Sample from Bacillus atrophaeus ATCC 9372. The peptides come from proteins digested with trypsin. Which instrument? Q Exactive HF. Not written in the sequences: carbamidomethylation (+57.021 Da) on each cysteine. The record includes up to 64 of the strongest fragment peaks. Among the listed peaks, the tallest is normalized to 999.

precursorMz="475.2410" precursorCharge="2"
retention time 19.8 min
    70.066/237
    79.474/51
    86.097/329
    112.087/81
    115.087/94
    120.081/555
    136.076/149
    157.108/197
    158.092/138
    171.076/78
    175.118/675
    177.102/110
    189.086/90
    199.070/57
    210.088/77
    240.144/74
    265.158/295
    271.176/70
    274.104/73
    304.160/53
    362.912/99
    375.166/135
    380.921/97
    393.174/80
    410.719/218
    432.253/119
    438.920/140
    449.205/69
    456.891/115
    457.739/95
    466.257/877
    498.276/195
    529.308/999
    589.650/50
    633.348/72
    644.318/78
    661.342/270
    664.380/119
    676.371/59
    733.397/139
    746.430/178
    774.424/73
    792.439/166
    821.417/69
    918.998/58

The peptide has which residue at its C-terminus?
Arginine (R).

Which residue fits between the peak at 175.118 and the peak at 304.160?
A residue mass of 129.043, that of glutamate (E), matches the observed gap of 129.042.

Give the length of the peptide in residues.
8 residues.

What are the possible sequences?
ESGFPKER
Match probability: 99%

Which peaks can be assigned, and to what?
Imm-P (70.066), Imm-R-NH3 (112.087), Imm-F (120.081), y1-H2O (157.108), y1-NH3 (158.092), y1 (175.118), a2 (189.086), b2-H2O (199.070), y4++ (265.158), b3 (274.104), y2 (304.160), y7++ (410.719), y3 (432.253), y4 (529.308), y5 (676.371), y6 (733.397)
Apparently also in the isolation window: RQAAAYIR (2+), giving b5 (498.276), b6 (661.342), y6 (664.380), b7 (774.424), y7 (792.439)